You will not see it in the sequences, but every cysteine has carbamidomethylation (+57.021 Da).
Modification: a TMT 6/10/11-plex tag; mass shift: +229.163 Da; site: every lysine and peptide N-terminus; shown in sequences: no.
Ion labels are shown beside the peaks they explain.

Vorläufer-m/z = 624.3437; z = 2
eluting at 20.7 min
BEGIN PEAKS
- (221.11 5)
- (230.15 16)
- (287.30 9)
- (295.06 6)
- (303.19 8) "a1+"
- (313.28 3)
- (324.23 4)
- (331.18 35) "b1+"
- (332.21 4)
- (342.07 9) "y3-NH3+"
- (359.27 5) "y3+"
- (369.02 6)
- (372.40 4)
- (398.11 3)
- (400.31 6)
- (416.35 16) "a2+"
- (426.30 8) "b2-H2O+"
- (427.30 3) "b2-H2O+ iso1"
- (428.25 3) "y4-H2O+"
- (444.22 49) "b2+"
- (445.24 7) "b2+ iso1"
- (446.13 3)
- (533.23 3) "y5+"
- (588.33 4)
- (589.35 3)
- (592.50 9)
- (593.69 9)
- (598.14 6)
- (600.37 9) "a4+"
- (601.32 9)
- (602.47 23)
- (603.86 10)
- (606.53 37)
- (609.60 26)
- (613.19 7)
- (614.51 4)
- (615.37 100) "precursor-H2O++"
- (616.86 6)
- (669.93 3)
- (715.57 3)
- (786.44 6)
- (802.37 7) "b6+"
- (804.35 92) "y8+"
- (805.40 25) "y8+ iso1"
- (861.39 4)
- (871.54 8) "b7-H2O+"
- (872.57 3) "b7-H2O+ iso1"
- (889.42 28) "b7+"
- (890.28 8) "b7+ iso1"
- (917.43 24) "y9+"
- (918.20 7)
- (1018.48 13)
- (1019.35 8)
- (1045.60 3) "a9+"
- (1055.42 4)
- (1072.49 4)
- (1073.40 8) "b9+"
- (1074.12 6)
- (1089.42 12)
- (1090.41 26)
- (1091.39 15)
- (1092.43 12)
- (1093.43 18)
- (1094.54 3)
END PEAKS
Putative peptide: TLPSSSSPSR
Conf.: 0.99
Modified residues: only the fixed ones
Molecular formula: C49[13C]4H91N14[15N]O19
Calculated mass: 1246.6720 Da
Precursor mass error: +0.7 ppm
Share of listed intensity explained: 56%
Bond coverage: 6 of 9
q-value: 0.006
Order not shown by the fragments: P3-S5, P8-S9

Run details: Species listed for the study: Homo sapiens and Mus musculus. Sample details: material: hippocampus; tmt channels: Ubqln2 knockout and wild type littermates mixed; method: TMT10-plex SPS-MS3, Orbitrap Fusion; fraction: 3. Peptides were produced with trypsin as the protease. The technique used to fragment the peptides was CID. MS2 resolution: low (0.5 m/z tolerance).